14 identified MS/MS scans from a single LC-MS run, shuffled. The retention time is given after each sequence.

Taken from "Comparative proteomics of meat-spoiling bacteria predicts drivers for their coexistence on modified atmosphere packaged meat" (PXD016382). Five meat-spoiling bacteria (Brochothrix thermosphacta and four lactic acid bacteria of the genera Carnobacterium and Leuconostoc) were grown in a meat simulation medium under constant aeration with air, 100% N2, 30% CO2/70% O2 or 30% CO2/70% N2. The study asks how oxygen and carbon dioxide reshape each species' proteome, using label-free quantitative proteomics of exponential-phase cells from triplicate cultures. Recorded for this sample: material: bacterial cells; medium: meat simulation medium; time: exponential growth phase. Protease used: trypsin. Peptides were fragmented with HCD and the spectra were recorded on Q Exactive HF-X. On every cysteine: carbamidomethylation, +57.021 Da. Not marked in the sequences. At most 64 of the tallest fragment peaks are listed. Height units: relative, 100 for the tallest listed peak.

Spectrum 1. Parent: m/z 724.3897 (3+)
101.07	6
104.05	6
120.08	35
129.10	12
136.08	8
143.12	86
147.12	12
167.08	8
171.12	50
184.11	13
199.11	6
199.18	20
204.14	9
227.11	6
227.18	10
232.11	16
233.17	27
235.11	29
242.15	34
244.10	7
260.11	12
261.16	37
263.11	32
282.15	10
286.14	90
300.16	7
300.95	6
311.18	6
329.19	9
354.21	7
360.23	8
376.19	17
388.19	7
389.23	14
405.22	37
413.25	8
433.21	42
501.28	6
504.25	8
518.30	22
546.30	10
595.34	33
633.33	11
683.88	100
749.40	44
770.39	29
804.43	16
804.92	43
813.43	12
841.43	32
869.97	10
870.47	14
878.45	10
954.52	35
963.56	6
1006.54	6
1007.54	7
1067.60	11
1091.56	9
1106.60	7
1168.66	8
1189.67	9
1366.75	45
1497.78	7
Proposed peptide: GIDFIQMPTTILAHDSAVGGK
Estimated probability: 0.99
Next best: none
Annotated peaks:
m/z 683.88: y14^2
m/z 286.14: b3
m/z 143.12: a2
m/z 171.12: b2
m/z 1366.75: y14
m/z 749.40: y15^2
m/z 804.92: y16-NH3^2
m/z 433.21: b4
m/z 261.16: y3
m/z 405.22: a4
m/z 954.52: y10
m/z 120.08: immonium F
m/z 242.15: IQ internal
m/z 263.11: DF internal
m/z 841.43: y9
m/z 770.39: y8
m/z 235.11: DF-CO internal
m/z 518.30: y6
m/z 199.18: IL-CO internal
m/z 376.19: IDF internal
m/z 232.11: QM-CO internal
m/z 804.43: y16-H2O^2
m/z 389.23: FIQ internal
m/z 870.47: y17^2 M+1
m/z 813.43: y16^2
m/z 147.12: y1
m/z 129.10: y1-H2O
m/z 260.11: QM internal
m/z 1067.60: y11
m/z 633.33: y7
m/z 869.97: y17^2
m/z 546.30: b5
m/z 227.18: IL internal
m/z 282.15: PTT-H2O internal
m/z 204.14: y2
m/z 1168.66: y12
m/z 413.25: PTTI internal
m/z 504.25: DFIQ internal
m/z 360.23: y4
m/z 300.16: PTT internal
m/z 1497.78: y15
m/z 101.07: immonium Q
m/z 199.11: PT internal
m/z 104.05: immonium M
RT: 59.2 min

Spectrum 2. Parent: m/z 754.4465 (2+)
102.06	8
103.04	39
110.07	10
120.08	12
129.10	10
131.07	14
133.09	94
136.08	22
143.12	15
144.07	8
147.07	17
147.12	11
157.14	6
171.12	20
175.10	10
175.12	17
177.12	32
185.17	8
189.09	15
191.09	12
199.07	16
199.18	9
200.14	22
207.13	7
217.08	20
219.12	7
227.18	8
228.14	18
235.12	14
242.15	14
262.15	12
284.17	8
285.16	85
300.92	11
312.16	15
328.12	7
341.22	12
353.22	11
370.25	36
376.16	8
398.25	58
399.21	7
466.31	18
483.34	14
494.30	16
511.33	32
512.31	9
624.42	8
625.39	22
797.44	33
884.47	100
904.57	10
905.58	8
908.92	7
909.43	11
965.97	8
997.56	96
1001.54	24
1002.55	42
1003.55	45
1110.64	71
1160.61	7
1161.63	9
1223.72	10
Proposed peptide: GLNILISGDLLHSR
Estimated probability: 0.99
Next best: none
Annotated peaks:
m/z 884.47: y8
m/z 997.56: y9
m/z 285.16: b3
m/z 1110.64: y10
m/z 398.25: b4
m/z 370.25: a4
m/z 797.44: y7
m/z 511.33: b5
m/z 625.39: y5
m/z 200.14: LN-CO internal
m/z 171.12: b2
m/z 228.14: LN internal
m/z 175.12: y1
m/z 494.30: b5-NH3
m/z 143.12: a2
m/z 483.34: a5
m/z 341.22: LNI internal
m/z 262.15: y2
m/z 1223.72: y11
m/z 110.07: immonium H
m/z 199.18: IL-CO internal
m/z 624.42: b6
m/z 227.18: IL internal
m/z 399.21: y3
RT: 56.5 min

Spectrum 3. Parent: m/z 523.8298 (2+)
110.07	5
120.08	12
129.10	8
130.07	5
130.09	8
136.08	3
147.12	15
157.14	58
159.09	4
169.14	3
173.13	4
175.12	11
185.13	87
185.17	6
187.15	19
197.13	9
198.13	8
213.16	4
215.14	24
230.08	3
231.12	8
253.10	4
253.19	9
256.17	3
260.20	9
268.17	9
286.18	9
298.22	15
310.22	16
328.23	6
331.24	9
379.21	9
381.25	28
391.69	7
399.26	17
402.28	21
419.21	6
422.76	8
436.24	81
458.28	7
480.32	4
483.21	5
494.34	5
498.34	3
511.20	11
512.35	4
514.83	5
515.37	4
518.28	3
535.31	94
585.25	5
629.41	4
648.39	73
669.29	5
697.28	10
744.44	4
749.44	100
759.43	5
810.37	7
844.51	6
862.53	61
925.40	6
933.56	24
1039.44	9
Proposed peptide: LALTLVGGFR
Estimated probability: 0.99
Next best: none
Annotated peaks:
m/z 749.44: y7
m/z 535.31: y5
m/z 185.13: b2
m/z 436.24: y4
m/z 648.39: y6
m/z 862.53: y8
m/z 157.14: a2
m/z 381.25: b4-H2O
m/z 215.14: LT internal
m/z 933.56: y9
m/z 187.15: LT-CO internal
m/z 399.26: b4
m/z 310.22: LTL-H2O internal
m/z 298.22: b3
m/z 120.08: immonium F
m/z 175.12: y1
m/z 268.17: ALT-H2O internal
m/z 286.18: ALT internal
m/z 379.21: y3
m/z 197.13: LT-H2O internal
m/z 422.76: y8-H2O^2
m/z 458.28: y9-H2O^2
m/z 328.23: LTL internal
m/z 185.17: LV-CO internal
m/z 844.51: y8-H2O
m/z 419.21: y4-NH3
m/z 514.83: precursor-H2O^2
m/z 494.34: b5-H2O
m/z 213.16: LV internal
m/z 512.35: b5
m/z 518.28: y5-NH3
Probably mixed in: EFDHWLDNIAAIK, 3+, precursor 524.61. Ions: y1 147.12, y2 260.20, y3 331.24, y4 402.28, y6 629.41, y7 744.44
RT: 56.7 min

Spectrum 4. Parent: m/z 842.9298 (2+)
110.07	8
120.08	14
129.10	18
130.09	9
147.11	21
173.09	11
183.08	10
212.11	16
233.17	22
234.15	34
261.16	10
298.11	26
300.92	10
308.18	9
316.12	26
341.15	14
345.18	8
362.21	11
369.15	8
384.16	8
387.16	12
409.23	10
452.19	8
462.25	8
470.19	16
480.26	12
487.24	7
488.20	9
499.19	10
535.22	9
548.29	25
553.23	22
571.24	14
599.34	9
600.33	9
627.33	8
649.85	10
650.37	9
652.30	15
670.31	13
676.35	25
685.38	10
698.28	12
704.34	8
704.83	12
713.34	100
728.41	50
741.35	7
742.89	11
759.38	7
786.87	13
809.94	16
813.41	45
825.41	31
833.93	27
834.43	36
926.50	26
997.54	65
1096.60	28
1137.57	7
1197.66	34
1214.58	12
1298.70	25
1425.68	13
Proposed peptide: EADATTVALHQWQSK
Estimated probability: 0.99
Next best: none
Annotated peaks:
m/z 997.54: y8
m/z 813.41: y6
m/z 834.43: precursor-NH3^2
m/z 1197.66: y10
m/z 234.15: y2
m/z 1096.60: y9
m/z 833.93: precursor-H2O^2
m/z 298.11: b3-H2O
m/z 926.50: y7
m/z 316.12: b3
m/z 676.35: y5
m/z 1298.70: y11
m/z 548.29: y4
m/z 147.11: y1
m/z 129.10: y1-H2O
m/z 470.19: b5-H2O
m/z 571.24: b6-H2O
m/z 670.31: b7-H2O
m/z 387.16: b4
m/z 742.89: y13^2
m/z 362.21: y3
m/z 173.09: a2
m/z 685.38: y12^2
m/z 649.85: y11^2
m/z 183.08: b2-H2O
m/z 488.20: b5
m/z 130.09: y1-NH3
m/z 369.15: b4-H2O
m/z 345.18: y3-NH3
m/z 110.07: immonium H
m/z 1137.57: b11
m/z 741.35: b8-H2O
m/z 759.38: b8
RT: 41.2 min

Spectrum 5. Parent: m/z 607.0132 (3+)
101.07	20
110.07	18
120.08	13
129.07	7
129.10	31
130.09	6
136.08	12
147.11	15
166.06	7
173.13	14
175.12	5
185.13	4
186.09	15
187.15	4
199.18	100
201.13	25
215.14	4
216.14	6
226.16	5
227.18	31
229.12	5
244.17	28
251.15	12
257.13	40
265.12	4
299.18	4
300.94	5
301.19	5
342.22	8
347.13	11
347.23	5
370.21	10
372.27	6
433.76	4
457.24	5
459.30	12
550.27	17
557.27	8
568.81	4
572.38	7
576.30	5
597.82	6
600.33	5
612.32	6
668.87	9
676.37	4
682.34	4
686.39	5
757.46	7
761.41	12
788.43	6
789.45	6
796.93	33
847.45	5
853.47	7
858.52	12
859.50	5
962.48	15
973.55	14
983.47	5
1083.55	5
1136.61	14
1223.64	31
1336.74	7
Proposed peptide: IIAGQISYDTGQISKPK
Estimated probability: 0.99
Next best: none
Annotated peaks:
m/z 199.18: a2
m/z 257.13: AGQ internal
m/z 796.93: y15^2
m/z 1223.64: y11
m/z 227.18: b2
m/z 129.10: y1-H2O
m/z 244.17: y2
m/z 201.13: IS internal
m/z 101.07: immonium Q
m/z 186.09: GQ internal
m/z 147.11: y1
m/z 173.13: IS-CO internal
m/z 1136.61: y10
m/z 973.55: y9
m/z 459.30: y4
m/z 858.52: y8
m/z 136.08: immonium Y
m/z 761.41: y14^2
m/z 370.21: IAGQ internal
m/z 668.87: y12^2
m/z 342.22: y6-NH3^2
m/z 1336.74: y12
m/z 757.46: y7
m/z 572.38: y5
m/z 129.07: AG internal
m/z 853.47: y16^2
m/z 612.32: y11^2
m/z 216.14: SK internal
m/z 372.27: y3
m/z 130.09: y1-NH3
m/z 788.43: b15^2
m/z 226.16: y2-H2O
m/z 185.13: IA internal
m/z 299.18: GQI internal
m/z 568.81: y10^2
RT: 40.8 min

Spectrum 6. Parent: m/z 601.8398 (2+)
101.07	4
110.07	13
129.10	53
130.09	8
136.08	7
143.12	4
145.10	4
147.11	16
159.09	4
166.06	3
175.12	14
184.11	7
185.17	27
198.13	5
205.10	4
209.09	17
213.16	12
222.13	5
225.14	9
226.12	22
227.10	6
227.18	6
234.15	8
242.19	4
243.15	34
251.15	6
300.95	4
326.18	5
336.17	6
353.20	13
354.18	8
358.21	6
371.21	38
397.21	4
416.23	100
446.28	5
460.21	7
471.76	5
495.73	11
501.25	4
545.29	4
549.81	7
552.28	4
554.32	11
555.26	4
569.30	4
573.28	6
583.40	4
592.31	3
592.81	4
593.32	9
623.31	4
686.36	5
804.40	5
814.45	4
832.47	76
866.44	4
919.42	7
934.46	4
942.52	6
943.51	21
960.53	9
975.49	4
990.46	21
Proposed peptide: NKQPTSTWIK
Estimated probability: 0.99
Next best: none
Annotated peaks:
m/z 832.47: y7
m/z 129.10: y1-H2O
m/z 371.21: b3
m/z 243.15: b2
m/z 226.12: b2-NH3
m/z 943.51: y8-NH3
m/z 147.11: y1
m/z 353.20: b3-H2O
m/z 225.14: b2-H2O
m/z 960.53: y8
m/z 593.32: precursor-NH3^2
m/z 354.18: b3-NH3
m/z 130.09: y1-NH3
m/z 573.28: PTSTW internal
m/z 942.52: y8-H2O
m/z 471.76: y8-H2O^2
m/z 446.28: y3
m/z 686.36: PTSTWI internal
m/z 101.07: immonium Q
m/z 814.45: y7-H2O
m/z 242.19: y2-H2O
m/z 159.09: immonium W
m/z 552.28: b5-NH3
RT: 32.5 min

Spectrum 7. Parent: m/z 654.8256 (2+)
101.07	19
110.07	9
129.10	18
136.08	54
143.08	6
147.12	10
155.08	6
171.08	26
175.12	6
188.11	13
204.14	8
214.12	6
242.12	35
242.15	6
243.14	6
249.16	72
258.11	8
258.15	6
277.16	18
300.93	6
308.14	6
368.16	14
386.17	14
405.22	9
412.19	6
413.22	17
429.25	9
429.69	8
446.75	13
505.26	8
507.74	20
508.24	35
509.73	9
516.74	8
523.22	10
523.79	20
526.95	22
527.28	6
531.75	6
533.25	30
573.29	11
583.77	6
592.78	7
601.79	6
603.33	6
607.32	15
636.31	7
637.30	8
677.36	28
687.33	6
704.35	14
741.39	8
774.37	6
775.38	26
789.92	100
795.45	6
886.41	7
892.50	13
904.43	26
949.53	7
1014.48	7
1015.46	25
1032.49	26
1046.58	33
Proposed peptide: YLQEAYQHEK
Estimated probability: 0.99
Next best: none
Annotated peaks:
m/z 249.16: a2
m/z 136.08: immonium Y
m/z 508.24: b8-H2O^2
m/z 904.43: y7
m/z 1032.49: y8
m/z 775.38: y6
m/z 1015.46: b8-H2O
m/z 507.74: y8-H2O^2
m/z 101.07: immonium Q
m/z 129.10: y1-H2O
m/z 277.16: b2
m/z 413.22: y3
m/z 704.35: y5
m/z 573.29: y9^2
m/z 147.12: y1
m/z 110.07: immonium H
m/z 405.22: b3
m/z 516.74: y8^2
m/z 1014.48: y8-H2O
m/z 886.41: y7-H2O
m/z 258.15: y2-H2O
RT: 28.2 min

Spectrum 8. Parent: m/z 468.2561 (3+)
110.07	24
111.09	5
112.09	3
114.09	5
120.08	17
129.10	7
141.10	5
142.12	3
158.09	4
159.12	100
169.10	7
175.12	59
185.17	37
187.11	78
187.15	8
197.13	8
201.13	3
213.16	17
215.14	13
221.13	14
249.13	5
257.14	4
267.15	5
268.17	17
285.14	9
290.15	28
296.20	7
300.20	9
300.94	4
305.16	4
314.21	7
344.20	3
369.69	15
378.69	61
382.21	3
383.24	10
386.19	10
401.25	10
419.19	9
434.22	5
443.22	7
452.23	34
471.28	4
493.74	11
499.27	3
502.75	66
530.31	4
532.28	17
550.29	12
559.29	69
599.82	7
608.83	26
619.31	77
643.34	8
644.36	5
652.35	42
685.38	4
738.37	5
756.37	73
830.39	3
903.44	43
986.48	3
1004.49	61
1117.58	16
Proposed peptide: VSVITFHSLEDR
Estimated probability: 0.99
Next best: none
Annotated peaks:
m/z 159.12: a2
m/z 187.11: b2
m/z 619.31: y5
m/z 756.37: y6
m/z 559.29: y9^2
m/z 502.75: y8^2
m/z 378.69: y6^2
m/z 1004.49: y8
m/z 175.12: y1
m/z 903.44: y7
m/z 652.35: y11^2
m/z 185.17: VI-CO internal
m/z 452.23: y7^2
m/z 290.15: y2
m/z 608.83: y10^2
m/z 110.07: immonium H
m/z 213.16: VI internal
m/z 268.17: b3-H2O
m/z 532.28: y4
m/z 120.08: immonium F
m/z 1117.58: y9
m/z 369.69: y6-H2O^2
m/z 221.13: TF-CO internal
m/z 215.14: IT internal
m/z 550.29: y9-H2O^2
m/z 493.74: y8-H2O^2
m/z 401.25: SVIT internal
m/z 386.19: TFH internal
m/z 300.20: SVI internal
m/z 419.19: y3
m/z 285.14: FH internal
m/z 187.15: IT-CO internal
m/z 643.34: y11-H2O^2
m/z 197.13: IT-H2O internal
m/z 599.82: y10-H2O^2
m/z 296.20: VIT-H2O internal
m/z 443.22: y7-H2O^2
m/z 314.21: VIT internal
m/z 169.10: b2-H2O
m/z 249.13: TF internal
m/z 738.37: y6-H2O
m/z 257.14: FH-CO internal
m/z 158.09: y1-NH3
m/z 986.48: y8-H2O
m/z 201.13: SL internal
m/z 112.09: immonium R-NH3
RT: 46.5 min

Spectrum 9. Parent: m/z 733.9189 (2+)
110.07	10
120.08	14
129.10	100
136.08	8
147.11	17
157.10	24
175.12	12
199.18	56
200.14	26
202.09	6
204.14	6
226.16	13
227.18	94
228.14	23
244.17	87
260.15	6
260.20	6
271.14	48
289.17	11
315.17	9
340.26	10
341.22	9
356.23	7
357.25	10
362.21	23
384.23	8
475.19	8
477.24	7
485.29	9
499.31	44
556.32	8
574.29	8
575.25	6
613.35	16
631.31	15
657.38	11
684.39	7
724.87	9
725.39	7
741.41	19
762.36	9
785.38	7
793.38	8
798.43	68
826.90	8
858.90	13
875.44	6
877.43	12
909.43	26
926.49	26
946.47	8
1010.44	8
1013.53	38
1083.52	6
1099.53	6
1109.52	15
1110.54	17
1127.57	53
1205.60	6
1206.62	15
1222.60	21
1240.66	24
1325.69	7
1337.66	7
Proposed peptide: ILINSQGGANPLNR
Estimated probability: 0.99
Next best: none
Annotated peaks:
m/z 227.18: b2
m/z 798.43: y8
m/z 199.18: a2
m/z 1127.57: y11
m/z 499.31: y4
m/z 1013.53: y10
m/z 926.49: y9
m/z 1240.66: y12
m/z 741.41: y7
m/z 1110.54: y11-NH3
m/z 613.35: y5
m/z 175.12: y1
m/z 289.17: y2
m/z 340.26: b3
m/z 315.17: INS internal
m/z 341.22: LIN internal
m/z 684.39: y6
RT: 43.5 min

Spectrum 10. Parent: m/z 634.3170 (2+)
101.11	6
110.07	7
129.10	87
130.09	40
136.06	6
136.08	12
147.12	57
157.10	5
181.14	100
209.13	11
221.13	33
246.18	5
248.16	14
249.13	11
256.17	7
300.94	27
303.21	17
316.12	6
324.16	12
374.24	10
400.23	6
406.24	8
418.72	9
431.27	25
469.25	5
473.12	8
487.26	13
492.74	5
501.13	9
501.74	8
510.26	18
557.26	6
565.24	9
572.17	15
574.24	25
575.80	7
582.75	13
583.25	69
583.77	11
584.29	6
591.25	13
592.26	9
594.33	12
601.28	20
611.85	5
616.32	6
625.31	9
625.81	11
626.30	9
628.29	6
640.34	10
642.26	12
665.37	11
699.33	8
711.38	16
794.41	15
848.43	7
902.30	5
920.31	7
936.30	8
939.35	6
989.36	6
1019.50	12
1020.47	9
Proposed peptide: TFGNHAAYSATK
Estimated probability: 0.99
Next best: none
Annotated peaks:
m/z 129.10: y1-H2O
m/z 147.12: y1
m/z 130.09: y1-NH3
m/z 221.13: a2
m/z 510.26: y10^2
m/z 711.38: y7
m/z 248.16: y2
m/z 136.08: immonium Y
m/z 1019.50: y10
m/z 249.13: b2
m/z 625.81: precursor-NH3^2
m/z 640.34: y6
m/z 1020.47: b10
m/z 625.31: precursor-H2O^2
m/z 406.24: y4
m/z 699.33: b7
m/z 501.74: y10-NH3^2
m/z 848.43: y8
m/z 110.07: immonium H
m/z 101.11: immonium K
m/z 557.26: b5
m/z 628.29: b6
RT: 26.8 min

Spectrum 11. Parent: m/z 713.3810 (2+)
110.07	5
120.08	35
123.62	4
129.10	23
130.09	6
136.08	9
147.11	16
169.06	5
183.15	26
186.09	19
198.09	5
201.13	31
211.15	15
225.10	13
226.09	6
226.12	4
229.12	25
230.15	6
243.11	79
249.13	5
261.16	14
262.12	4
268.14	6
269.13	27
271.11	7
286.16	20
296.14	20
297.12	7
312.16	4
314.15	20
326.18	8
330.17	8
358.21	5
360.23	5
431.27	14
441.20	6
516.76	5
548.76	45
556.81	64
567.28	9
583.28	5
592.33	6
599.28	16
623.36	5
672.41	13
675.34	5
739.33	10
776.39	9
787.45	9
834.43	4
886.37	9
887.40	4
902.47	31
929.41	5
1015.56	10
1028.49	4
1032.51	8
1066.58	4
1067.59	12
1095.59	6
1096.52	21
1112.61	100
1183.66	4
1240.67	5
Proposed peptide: ANGAPIDDGAINGIK
Estimated probability: 0.99
Next best: none
Annotated peaks:
m/z 1112.61: y11
m/z 243.11: b3
m/z 556.81: y11^2
m/z 201.13: ID-CO internal
m/z 902.47: y9
m/z 183.15: PI-CO internal
m/z 229.12: ID internal
m/z 129.10: y1-H2O
m/z 296.14: b4-H2O
m/z 314.15: b4
m/z 286.16: a4
m/z 186.09: b2
m/z 147.11: y1
m/z 211.15: PI internal
m/z 431.27: y4
m/z 225.10: b3-H2O
m/z 672.41: y7
m/z 1015.56: y10
m/z 787.45: y8
m/z 326.18: PID internal
m/z 297.12: b4-NH3
m/z 130.09: y1-NH3
m/z 441.20: PIDD internal
m/z 226.09: b3-NH3
m/z 592.33: y12^2
m/z 1240.67: y13
m/z 169.06: b2-NH3
m/z 226.12: GAP internal
RT: 41.7 min

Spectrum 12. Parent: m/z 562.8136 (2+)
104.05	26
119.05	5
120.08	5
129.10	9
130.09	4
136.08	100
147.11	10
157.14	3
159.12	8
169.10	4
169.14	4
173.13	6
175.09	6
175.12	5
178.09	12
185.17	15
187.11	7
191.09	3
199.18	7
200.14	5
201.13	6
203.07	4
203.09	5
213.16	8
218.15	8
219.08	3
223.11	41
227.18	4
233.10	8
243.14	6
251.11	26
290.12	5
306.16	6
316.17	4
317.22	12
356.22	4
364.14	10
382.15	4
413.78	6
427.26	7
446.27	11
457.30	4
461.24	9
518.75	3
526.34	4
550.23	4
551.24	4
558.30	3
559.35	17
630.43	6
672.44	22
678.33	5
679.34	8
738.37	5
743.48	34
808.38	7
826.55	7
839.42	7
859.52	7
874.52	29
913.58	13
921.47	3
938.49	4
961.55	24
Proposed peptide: YSMALLEVAK
Estimated probability: 0.99
Next best: none
Annotated peaks:
m/z 136.08: immonium Y
m/z 223.11: a2
m/z 743.48: y7
m/z 874.52: y8
m/z 251.11: b2
m/z 104.05: immonium M
m/z 961.55: y9
m/z 672.44: y6
m/z 559.35: y5
m/z 317.22: y3
m/z 446.27: y4
m/z 364.14: b3-H2O
m/z 147.11: y1
m/z 129.10: y1-H2O
m/z 218.15: y2
m/z 233.10: b2-H2O
m/z 427.26: ALLE internal
m/z 199.18: LL-CO internal
m/z 201.13: y2-NH3
m/z 243.14: LE internal
m/z 175.09: MA-CO internal
m/z 203.09: MA internal
m/z 290.12: SMA internal
m/z 200.14: y2-H2O
m/z 356.22: LLE internal
m/z 130.09: y1-NH3
m/z 227.18: LL internal
m/z 382.15: b3
m/z 191.09: SM-CO internal
m/z 219.08: SM internal
RT: 52.5 min

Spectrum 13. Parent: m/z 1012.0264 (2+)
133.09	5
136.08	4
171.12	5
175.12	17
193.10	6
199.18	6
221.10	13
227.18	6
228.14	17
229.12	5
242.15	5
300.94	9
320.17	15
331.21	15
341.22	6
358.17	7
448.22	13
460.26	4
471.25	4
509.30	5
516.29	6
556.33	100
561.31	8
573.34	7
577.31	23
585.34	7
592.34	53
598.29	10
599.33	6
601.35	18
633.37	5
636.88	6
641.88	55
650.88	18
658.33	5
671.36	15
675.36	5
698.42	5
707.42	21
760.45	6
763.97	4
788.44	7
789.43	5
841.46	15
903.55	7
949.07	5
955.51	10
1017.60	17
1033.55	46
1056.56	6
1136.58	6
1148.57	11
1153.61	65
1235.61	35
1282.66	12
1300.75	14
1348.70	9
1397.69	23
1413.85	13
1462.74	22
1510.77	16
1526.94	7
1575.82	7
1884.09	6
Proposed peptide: GYVQINISDPFTDIEGVR
Estimated probability: 0.99
Next best: none
Annotated peaks:
m/z 1033.55: y9
m/z 1235.61: y11
m/z 1462.74: y13
m/z 175.12: y1
m/z 331.21: y3
m/z 320.17: b3
m/z 221.10: b2
m/z 448.22: b4
m/z 1148.57: y10
m/z 1348.70: y12
m/z 561.31: b5
m/z 1575.82: y14
m/z 573.34: y5
m/z 788.44: b7
m/z 358.17: DIE internal
m/z 193.10: a2
m/z 341.22: VQI internal
m/z 760.45: a7
m/z 658.33: b6-NH3
m/z 675.36: b6
m/z 460.26: y4
m/z 136.08: immonium Y
RT: 60.9 min

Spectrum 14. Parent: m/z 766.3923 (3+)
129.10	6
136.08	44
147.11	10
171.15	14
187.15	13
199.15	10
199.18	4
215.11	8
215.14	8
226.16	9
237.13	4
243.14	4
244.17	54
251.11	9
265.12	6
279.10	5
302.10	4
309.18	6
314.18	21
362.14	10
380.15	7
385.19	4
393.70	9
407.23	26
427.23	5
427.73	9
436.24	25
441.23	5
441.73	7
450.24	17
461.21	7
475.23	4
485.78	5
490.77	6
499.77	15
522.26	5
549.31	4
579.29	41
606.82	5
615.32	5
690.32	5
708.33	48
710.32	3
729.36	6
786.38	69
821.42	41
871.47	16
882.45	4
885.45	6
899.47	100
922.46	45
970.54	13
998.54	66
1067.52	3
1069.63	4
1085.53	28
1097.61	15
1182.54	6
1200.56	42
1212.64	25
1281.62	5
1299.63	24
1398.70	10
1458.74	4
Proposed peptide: TIRDENGIVVDYTIEGDYPK
Estimated probability: 0.99
Next best: none
Annotated peaks:
m/z 899.47: b8
m/z 786.38: b7
m/z 998.54: b9
m/z 244.17: y2
m/z 708.33: y6
m/z 922.46: y8
m/z 136.08: immonium Y
m/z 1200.56: y10
m/z 579.29: y5
m/z 821.42: y7
m/z 1085.53: y9
m/z 407.23: y3
m/z 1212.64: b11
m/z 1299.63: y11
m/z 314.18: VVD internal
m/z 450.24: b8^2
m/z 871.47: a8
m/z 499.77: b9^2
m/z 1097.61: b10
m/z 171.15: VV-CO internal
m/z 970.54: a9
m/z 187.15: a2
m/z 362.14: DYT-H2O internal
m/z 199.15: VV internal
m/z 1398.70: y12
m/z 147.11: y1
m/z 251.11: DY-CO internal
m/z 393.70: b7^2
m/z 226.16: y2-H2O
m/z 215.11: VD internal
m/z 215.14: b2
m/z 441.73: b8-NH3^2
m/z 380.15: DYT internal
m/z 1182.54: y10-H2O
m/z 129.10: y1-H2O
m/z 490.77: b9-H2O^2
m/z 265.12: YT internal
m/z 729.36: b6
m/z 522.26: y4
m/z 690.32: y6-H2O
m/z 606.82: b11^2
m/z 441.23: b8-H2O^2
m/z 615.32: b5
m/z 279.10: DY internal
m/z 1281.62: y11-H2O
m/z 882.45: b8-NH3
m/z 237.13: YT-CO internal
m/z 243.14: IE internal
m/z 1458.74: b13-H2O
m/z 385.19: b7-NH3^2
m/z 302.10: EGD internal
m/z 549.31: b10^2
m/z 1067.52: y9-H2O
RT: 48.8 min